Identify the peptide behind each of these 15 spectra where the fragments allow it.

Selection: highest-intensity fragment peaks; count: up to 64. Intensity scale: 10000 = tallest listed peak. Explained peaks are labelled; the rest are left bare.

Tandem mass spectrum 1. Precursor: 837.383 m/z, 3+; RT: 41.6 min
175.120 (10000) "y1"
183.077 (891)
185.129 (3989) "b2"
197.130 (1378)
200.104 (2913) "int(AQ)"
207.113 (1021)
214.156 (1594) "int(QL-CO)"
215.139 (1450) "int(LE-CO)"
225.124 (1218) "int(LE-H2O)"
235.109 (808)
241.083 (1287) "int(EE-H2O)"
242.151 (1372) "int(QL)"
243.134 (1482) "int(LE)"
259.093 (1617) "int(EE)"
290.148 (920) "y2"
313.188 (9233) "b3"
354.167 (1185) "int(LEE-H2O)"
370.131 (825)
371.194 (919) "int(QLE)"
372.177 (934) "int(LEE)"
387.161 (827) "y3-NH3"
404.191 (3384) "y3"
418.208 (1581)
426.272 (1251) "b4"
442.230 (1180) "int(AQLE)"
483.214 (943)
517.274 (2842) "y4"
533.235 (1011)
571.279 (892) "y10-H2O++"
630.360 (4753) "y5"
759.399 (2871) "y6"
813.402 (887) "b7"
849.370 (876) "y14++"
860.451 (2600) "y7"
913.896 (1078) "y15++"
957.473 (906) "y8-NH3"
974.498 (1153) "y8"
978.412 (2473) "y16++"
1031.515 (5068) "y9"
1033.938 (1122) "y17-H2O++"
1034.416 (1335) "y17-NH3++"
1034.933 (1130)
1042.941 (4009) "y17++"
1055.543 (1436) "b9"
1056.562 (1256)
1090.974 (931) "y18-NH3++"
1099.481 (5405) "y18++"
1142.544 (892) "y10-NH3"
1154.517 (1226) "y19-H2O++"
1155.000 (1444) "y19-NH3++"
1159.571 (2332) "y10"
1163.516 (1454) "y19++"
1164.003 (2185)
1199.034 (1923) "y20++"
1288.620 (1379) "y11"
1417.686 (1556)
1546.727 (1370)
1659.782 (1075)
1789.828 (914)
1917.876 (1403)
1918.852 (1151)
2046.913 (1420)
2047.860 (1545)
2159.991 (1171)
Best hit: IAQLEEELEEEQGNTELINDR plus a calcium ion in place of two protons (+37.947 Da), site not determined
Reliability: 0.90
Alternatives: n/a
From protein: Myosin-9 (MYH9, P35579)
Neutral mass: 2509.127 Da

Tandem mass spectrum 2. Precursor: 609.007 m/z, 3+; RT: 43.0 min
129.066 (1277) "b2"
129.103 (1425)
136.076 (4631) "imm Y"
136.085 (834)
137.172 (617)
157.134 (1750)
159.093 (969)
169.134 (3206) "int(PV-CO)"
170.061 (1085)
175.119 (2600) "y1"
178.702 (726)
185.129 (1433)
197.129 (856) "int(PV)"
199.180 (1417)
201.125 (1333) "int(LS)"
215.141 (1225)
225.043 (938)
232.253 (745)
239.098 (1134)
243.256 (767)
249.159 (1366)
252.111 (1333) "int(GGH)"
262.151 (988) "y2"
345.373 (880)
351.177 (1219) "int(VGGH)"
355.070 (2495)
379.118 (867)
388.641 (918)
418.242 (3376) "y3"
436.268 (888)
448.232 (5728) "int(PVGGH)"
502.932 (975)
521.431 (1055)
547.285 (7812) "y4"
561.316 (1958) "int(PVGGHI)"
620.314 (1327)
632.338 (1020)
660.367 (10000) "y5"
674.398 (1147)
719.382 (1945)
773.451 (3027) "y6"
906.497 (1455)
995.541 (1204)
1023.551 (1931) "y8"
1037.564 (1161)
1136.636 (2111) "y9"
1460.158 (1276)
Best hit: GAPVGGHILSYLLEK[+27.9949]SR
Reliability: 0.85
Alternatives: n/a
Elemental formula: C82H133N23O24
From protein: Unconventional myosin-Ic (MYO1C, O00159)
Neutral mass: 1823.999 Da
Stretches of unproven order: G1-A2, P3-I8, S10-Y11

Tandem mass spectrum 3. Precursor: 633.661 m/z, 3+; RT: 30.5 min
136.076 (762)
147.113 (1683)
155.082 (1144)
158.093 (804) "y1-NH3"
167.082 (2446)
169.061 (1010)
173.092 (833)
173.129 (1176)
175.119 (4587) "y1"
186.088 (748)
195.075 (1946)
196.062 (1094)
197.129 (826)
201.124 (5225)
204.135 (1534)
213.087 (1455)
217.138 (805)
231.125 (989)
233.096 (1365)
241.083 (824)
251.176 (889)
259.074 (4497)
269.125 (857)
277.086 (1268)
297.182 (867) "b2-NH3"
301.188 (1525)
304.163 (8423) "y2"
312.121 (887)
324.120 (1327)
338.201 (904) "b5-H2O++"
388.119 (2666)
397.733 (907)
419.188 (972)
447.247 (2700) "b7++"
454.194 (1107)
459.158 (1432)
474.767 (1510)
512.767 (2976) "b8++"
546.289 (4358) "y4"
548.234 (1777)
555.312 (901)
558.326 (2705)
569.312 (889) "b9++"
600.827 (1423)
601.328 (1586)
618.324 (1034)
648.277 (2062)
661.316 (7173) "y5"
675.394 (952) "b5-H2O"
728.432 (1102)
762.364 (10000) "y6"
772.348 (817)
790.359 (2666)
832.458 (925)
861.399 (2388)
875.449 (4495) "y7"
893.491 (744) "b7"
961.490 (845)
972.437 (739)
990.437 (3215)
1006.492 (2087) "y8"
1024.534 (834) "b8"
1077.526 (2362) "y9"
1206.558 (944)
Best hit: LK[+72.0211]NKHEAMITDLEER
Reliability: 0.65
Alternatives: LKNK[+72.0211]HEAMITDLEER (0.05)
Too few site-determining ions to place the modification firmly.
Neutral mass: 1897.961 Da

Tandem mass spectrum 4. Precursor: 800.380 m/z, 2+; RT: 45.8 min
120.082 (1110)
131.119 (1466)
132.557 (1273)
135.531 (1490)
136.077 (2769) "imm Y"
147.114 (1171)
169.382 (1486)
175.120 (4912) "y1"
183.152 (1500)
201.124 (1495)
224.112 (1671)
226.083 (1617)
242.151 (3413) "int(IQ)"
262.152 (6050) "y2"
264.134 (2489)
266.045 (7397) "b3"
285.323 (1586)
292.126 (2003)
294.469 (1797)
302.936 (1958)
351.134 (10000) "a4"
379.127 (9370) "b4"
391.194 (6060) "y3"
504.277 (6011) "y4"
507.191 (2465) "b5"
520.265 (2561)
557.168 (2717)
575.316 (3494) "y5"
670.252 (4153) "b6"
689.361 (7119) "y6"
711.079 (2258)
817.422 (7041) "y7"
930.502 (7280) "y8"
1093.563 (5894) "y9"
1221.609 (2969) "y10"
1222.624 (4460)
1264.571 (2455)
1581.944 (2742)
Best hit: C[+47.9847]GGIQYLQNAIESR
Reliability: 0.85
Alternatives: n/a
Elemental formula: C65H106N20O25S
From protein: Unconventional myosin-VI (MYO6, Q9UM54)
Neutral mass: 1598.745 Da
Stretches of unproven order: C1-G3

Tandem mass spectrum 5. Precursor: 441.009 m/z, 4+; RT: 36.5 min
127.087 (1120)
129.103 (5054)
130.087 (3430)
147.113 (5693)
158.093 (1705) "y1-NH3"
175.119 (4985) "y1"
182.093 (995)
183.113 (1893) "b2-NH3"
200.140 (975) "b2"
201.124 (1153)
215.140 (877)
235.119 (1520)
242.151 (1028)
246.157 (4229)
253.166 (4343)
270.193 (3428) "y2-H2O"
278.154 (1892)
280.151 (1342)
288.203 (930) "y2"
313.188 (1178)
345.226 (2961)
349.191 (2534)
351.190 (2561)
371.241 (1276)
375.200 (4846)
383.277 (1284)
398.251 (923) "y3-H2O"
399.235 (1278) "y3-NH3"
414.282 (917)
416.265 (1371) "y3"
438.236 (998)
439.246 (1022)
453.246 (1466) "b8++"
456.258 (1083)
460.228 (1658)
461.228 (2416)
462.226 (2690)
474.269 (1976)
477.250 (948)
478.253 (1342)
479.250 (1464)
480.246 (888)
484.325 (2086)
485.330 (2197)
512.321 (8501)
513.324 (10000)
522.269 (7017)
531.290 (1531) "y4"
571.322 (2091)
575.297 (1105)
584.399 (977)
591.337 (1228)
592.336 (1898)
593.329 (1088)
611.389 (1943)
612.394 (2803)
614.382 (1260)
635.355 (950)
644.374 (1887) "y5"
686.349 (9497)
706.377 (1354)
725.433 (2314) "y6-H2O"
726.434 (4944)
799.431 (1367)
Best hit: KAGK[+58.0055]LDPHLVLDQLR
Reliability: 0.35
Alternatives: n/a
Neutral mass: 1760.007 Da

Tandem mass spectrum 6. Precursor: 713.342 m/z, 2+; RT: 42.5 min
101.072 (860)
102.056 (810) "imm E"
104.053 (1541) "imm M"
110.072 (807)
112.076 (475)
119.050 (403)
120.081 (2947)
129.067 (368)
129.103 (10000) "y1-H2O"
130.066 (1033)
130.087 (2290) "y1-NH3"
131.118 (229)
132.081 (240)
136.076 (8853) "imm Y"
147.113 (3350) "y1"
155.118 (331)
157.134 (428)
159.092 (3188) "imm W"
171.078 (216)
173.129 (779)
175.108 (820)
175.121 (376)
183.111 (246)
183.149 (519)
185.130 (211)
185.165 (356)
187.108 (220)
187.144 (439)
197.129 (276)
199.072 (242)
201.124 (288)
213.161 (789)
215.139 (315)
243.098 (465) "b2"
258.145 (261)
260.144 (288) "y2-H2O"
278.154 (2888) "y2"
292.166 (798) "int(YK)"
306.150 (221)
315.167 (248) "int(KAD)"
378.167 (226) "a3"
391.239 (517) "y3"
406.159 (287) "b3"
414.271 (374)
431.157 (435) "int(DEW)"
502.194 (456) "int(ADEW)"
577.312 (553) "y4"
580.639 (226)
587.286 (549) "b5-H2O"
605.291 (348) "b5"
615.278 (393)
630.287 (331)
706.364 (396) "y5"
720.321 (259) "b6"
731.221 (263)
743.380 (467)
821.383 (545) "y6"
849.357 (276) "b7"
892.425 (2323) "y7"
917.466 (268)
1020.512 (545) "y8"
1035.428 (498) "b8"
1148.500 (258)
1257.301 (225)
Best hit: [+27.9949]-VDYKADEWLMK
Reliability: 0.90
Alternatives: n/a
Elemental formula: C65H96N14O20S
Neutral mass: 1424.669 Da
Stretches of unproven order: V1-D2

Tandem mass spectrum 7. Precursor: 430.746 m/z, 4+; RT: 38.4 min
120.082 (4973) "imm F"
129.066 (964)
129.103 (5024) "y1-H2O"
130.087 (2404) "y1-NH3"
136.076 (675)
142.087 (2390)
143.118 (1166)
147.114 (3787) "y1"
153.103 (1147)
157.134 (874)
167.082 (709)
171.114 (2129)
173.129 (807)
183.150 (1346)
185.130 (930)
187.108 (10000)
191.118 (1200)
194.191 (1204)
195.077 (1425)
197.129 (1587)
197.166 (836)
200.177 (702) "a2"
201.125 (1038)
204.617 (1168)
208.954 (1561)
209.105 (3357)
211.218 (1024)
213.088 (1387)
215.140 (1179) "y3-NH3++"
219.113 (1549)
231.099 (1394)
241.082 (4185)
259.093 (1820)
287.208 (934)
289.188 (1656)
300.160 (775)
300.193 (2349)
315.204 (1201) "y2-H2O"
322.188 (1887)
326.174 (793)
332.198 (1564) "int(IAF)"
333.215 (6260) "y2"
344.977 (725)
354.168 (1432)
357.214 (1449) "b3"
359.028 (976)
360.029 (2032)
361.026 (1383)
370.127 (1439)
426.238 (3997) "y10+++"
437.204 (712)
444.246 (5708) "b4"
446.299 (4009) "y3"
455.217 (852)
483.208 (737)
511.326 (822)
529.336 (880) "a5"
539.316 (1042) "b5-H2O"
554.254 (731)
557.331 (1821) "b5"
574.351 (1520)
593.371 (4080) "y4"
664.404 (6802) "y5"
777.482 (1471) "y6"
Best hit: KVESLQEEIAFLK[+58.0055]K
Reliability: 0.75
Alternatives: n/a
Neutral mass: 1718.955 Da

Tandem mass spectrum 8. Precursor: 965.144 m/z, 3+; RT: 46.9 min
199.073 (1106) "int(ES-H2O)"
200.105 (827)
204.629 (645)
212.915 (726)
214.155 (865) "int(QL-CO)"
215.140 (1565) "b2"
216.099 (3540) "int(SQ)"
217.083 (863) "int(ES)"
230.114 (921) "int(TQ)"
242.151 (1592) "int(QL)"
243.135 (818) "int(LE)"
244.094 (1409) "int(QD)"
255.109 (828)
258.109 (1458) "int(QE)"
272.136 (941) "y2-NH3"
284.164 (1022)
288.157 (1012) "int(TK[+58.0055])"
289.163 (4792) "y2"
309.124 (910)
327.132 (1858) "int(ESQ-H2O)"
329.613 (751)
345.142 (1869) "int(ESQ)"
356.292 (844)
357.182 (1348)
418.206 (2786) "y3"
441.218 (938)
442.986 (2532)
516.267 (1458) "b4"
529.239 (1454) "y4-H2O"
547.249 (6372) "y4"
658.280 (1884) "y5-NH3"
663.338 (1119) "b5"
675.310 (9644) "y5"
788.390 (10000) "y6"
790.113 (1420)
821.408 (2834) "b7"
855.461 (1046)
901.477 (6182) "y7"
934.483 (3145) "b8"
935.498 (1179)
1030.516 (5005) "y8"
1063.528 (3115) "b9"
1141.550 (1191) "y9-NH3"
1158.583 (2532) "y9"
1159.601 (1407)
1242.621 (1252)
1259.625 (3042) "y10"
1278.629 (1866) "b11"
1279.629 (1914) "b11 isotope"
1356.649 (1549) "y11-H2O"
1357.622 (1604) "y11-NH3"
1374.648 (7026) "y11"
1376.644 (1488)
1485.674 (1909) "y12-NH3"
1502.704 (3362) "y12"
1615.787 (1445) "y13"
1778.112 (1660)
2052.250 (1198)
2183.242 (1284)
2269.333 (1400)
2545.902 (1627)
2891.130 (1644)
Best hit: LTK[+58.0055]DFSALESQLQDTQELLQEENR
Reliability: 0.75
Alternatives: n/a
Neutral mass: 2892.410 Da

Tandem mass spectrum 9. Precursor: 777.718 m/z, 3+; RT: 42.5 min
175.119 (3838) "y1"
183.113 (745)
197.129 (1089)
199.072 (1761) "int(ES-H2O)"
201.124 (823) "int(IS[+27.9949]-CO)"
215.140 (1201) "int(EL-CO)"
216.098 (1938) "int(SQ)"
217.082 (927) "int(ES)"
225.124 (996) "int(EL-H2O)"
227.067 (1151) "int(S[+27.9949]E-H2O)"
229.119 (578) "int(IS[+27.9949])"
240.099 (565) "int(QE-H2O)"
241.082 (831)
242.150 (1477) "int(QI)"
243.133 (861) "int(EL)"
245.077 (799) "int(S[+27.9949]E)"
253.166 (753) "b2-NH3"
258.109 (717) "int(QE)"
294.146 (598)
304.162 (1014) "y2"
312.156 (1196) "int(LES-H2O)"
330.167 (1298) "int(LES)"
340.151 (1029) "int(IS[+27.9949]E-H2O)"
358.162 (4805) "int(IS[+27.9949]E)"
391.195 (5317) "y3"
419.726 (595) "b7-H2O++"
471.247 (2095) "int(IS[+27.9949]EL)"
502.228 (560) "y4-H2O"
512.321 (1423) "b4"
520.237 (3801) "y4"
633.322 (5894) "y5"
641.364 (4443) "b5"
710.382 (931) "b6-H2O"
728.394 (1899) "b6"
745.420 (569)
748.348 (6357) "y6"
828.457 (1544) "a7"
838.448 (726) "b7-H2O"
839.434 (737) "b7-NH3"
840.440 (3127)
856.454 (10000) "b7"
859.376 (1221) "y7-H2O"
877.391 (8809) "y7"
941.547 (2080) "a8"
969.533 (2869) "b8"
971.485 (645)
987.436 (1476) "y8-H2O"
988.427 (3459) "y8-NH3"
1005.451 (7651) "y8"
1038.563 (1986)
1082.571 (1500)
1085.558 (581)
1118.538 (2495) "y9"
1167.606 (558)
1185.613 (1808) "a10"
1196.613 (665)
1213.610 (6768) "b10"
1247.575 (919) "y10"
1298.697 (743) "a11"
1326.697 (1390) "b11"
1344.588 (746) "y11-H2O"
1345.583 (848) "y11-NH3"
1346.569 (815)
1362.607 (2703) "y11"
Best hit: IRELESQIS[+27.9949]ELQEDLESER
Reliability: 0.85
Alternatives: n/a
Elemental formula: C96H159N27O40
From protein: Myosin-9 (MYH9, P35579)
Neutral mass: 2330.132 Da
Stretches of unproven order: I1-L4

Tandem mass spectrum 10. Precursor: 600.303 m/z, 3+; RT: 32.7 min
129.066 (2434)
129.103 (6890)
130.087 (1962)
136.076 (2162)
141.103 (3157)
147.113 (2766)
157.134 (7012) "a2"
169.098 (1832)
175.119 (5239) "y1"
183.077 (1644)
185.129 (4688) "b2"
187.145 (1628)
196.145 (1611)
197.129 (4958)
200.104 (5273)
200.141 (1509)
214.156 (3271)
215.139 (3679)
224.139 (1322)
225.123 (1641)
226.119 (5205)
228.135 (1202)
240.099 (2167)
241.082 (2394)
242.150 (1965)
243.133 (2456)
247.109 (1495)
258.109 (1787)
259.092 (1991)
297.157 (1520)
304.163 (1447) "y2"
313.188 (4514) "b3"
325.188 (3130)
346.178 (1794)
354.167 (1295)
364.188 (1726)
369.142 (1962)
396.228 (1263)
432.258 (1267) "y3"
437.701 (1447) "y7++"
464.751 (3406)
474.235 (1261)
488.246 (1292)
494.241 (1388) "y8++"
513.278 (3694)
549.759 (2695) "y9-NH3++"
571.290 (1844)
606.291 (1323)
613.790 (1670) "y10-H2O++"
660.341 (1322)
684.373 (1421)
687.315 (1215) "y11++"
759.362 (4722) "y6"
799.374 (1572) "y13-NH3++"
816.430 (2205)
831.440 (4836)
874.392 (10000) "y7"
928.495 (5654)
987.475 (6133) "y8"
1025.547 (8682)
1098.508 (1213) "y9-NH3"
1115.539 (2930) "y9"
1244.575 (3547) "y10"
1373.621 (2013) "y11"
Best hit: IAQLEEQLDN[-17.0265]ETKER
Reliability: 0.70
Alternatives: n/a
Neutral mass: 1797.887 Da

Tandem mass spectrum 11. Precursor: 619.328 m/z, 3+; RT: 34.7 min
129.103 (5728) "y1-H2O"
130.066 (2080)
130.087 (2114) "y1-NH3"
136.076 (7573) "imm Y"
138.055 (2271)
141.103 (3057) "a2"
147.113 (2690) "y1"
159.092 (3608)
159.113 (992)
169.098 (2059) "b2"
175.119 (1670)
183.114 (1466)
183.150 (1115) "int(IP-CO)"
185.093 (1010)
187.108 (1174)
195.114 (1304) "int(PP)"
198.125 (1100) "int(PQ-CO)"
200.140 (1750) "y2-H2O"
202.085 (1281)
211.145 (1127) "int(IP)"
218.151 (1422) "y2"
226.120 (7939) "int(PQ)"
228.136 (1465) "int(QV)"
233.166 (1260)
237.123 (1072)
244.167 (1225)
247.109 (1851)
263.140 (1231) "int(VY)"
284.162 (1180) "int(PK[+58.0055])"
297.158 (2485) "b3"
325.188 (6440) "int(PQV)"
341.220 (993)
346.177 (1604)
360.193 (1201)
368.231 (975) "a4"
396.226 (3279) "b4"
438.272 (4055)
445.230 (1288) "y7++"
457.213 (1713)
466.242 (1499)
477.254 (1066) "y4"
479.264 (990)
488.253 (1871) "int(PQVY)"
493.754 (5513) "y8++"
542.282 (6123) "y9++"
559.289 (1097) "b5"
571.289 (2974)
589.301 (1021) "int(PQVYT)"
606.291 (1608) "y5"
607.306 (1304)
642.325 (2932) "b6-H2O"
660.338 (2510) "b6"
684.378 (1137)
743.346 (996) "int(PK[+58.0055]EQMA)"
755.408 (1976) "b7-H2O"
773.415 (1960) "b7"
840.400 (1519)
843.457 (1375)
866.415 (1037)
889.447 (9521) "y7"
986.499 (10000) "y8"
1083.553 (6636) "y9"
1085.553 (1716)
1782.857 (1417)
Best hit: APQVYTIPPPK[+58.0055]EQMAK
Reliability: 0.75
Alternatives: n/a
Neutral mass: 1854.962 Da

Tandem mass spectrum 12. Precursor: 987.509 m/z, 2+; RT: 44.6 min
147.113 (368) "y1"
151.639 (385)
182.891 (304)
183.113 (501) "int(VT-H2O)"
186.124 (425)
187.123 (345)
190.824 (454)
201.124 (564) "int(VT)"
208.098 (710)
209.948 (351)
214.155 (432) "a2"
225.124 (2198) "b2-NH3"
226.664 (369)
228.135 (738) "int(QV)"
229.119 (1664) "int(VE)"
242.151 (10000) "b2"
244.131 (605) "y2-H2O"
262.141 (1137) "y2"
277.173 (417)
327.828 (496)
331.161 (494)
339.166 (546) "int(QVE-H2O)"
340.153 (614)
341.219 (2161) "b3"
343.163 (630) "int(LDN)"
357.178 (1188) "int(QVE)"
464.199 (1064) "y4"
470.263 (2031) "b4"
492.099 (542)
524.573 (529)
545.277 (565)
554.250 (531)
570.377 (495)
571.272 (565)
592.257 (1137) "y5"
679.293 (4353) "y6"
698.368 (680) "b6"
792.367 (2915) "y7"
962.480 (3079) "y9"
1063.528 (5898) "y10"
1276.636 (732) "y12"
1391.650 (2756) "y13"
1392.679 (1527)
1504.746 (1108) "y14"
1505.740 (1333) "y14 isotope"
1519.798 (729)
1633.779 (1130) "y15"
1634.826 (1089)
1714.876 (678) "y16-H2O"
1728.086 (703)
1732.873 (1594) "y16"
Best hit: LQVELDNVTGLLSQSDS[+27.9949]K
Reliability: 0.90
Alternatives: n/a
Elemental formula: C83H140N22O33
From protein: Myosin-9 (MYH9, P35579)
Neutral mass: 1973.003 Da
Stretches of unproven order: L1-Q2, N7-V8, G10-L11, S15-D16

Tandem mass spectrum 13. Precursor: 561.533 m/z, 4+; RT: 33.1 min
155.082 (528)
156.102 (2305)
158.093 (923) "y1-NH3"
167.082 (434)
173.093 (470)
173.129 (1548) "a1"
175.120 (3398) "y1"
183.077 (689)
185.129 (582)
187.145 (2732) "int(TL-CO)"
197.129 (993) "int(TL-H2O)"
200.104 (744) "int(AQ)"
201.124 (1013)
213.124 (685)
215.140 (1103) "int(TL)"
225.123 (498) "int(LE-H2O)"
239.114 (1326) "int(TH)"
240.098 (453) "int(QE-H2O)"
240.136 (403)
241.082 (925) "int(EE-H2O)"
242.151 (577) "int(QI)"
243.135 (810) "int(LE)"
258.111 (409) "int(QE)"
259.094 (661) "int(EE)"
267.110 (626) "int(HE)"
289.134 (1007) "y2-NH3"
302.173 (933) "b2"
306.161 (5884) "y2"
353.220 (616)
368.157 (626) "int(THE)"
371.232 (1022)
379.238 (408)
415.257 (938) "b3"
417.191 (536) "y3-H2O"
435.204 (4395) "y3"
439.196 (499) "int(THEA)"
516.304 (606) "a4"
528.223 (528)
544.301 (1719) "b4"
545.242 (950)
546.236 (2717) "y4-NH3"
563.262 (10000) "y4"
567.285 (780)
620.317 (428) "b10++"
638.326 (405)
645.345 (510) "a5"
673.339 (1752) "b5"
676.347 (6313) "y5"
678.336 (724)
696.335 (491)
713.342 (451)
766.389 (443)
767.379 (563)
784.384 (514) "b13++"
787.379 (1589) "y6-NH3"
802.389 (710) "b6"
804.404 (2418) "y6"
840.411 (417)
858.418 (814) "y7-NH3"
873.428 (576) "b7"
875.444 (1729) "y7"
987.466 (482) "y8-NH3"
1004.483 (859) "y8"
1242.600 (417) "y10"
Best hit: K[+72.0211]TLEEEAKTHEAQIQEMR
Reliability: 0.75
Alternatives: n/a
Neutral mass: 2242.103 Da

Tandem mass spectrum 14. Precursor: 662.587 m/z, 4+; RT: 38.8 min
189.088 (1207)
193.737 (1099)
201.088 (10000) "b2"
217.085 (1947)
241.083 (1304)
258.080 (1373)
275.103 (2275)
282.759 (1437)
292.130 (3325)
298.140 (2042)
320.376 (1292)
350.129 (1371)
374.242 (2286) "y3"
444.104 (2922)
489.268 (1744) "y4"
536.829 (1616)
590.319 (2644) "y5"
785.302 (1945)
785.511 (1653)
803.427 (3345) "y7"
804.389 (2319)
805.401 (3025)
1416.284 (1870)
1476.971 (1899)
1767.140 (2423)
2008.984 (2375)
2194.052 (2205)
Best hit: AEVSELKC[+71.0371]GDLEEELKNVTN[+0.9840]NLK
Reliability: 0.55
Alternatives: n/a
Neutral mass: 2646.319 Da

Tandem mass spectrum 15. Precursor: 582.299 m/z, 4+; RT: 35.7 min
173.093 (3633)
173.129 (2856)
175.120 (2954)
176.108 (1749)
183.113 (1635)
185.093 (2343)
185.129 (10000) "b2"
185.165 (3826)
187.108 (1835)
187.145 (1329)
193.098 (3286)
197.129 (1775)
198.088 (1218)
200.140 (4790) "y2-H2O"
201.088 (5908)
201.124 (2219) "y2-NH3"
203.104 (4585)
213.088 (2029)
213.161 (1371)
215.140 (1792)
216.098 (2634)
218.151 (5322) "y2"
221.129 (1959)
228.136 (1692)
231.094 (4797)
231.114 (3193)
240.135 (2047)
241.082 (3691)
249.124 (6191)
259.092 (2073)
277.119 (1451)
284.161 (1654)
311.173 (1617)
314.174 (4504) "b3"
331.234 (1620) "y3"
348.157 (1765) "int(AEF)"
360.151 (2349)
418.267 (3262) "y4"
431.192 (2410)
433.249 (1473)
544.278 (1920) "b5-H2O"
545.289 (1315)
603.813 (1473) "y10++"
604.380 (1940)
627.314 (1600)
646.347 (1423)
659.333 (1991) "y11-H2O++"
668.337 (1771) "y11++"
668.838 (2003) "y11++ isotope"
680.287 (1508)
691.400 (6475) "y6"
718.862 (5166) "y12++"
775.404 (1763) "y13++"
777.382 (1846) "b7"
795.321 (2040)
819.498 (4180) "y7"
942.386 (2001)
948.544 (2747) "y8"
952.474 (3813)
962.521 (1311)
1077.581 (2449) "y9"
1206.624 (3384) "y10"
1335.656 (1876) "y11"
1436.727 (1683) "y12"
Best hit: IAEFTTNLTEEEEKSK[+58.0055]SLAK
Reliability: 0.70
Alternatives: n/a
Neutral mass: 2325.167 Da

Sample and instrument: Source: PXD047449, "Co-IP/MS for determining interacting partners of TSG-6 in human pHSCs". The sample was obtained from Homo sapiens. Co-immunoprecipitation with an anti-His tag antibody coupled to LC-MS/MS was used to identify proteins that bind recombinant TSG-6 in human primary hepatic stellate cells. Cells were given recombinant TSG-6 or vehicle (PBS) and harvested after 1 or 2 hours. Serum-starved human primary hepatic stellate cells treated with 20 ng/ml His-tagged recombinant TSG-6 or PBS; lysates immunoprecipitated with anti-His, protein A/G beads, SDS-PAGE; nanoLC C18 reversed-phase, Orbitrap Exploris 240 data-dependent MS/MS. Recorded for this sample: material: primary hepatic stellate cells; treatment: recombinant His-tagged TSG-6; time: 2 h; extract: anti-His tag co-immunoprecipitation. The protease used was trypsin. Frag. method: HCD.